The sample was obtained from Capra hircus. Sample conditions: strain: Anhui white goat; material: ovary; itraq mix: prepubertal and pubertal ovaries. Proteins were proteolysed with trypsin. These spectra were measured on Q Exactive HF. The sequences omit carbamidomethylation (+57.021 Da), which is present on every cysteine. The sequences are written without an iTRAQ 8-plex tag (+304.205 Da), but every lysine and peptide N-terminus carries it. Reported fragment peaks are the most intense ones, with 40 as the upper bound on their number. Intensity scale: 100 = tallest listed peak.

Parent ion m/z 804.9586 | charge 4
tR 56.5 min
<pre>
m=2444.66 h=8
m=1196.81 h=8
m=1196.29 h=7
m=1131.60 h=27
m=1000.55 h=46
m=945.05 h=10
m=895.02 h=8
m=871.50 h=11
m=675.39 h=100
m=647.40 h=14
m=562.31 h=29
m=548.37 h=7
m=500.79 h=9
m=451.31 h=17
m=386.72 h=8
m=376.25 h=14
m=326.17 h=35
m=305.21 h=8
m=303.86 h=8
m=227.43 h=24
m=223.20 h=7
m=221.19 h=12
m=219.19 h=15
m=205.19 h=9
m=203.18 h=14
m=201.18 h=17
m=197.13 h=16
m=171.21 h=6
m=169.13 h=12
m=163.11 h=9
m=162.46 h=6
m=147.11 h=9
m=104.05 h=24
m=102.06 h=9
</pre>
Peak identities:
| m/z | ion |
|---|---|
| 102.06 | imm E |
| 104.05 | imm M |
| 169.13 | int(PV-CO) |
| 197.13 | int(PV) |
| 305.21 | tag ion |
| 326.17 | int(PVE) |
| 376.25 | b1 |
| 451.31 | y1 |
| 562.31 | b3 |
| 647.40 | a4 |
| 675.39 | b4 |
| 895.02 | y11++ |
| 1000.55 | b7 |
| 1131.60 | b8 |
| 1196.81 | y5 |
Peptide matches:
  AEGIPVEMVVVGDDSAFTVLKK: 90%
Formula: C124[13C]21H242N33[15N]3O42S
Share of listed intensity explained: 65%
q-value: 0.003
Residues whose order the peaks leave open: E2-G3, P5-E7, G12-F17, T18-K21